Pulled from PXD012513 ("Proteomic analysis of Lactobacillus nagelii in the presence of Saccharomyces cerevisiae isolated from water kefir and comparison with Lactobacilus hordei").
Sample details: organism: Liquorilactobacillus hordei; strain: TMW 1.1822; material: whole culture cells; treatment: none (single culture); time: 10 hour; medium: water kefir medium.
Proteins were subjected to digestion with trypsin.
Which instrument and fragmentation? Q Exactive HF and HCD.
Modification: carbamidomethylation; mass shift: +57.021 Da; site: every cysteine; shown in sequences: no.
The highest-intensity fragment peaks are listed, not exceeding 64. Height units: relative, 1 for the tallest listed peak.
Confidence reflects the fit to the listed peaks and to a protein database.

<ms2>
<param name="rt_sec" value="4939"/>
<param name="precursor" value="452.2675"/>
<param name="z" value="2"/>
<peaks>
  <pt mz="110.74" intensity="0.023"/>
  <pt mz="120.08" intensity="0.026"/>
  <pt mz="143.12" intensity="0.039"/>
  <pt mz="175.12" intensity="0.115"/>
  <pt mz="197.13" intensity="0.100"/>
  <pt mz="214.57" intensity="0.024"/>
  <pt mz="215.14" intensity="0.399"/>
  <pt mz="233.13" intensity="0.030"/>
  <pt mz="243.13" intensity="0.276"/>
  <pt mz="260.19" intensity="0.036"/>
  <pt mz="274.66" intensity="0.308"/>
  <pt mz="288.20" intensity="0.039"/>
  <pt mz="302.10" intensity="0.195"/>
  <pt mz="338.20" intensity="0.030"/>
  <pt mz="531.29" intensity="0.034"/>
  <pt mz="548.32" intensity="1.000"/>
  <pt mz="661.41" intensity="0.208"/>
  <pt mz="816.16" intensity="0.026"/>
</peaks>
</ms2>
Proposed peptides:
* ELLPYLR (95%)
Mods: none
Elemental formula: C43H70N10O11
Monoisotopic mass: 902.5226 Da
Precursor error: -2.3 ppm
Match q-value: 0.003
Observed mass: 902.520 Da
Order not fixed by the main ion series: E1-L2, P4-Y5
Assigned peaks:
- 175.12: y1
- 288.20: y2
- 548.32: y4
- 274.66: y4^2+
- 661.41: y5
- 243.13: b2
- 531.29: y4-NH3
- 215.14: a2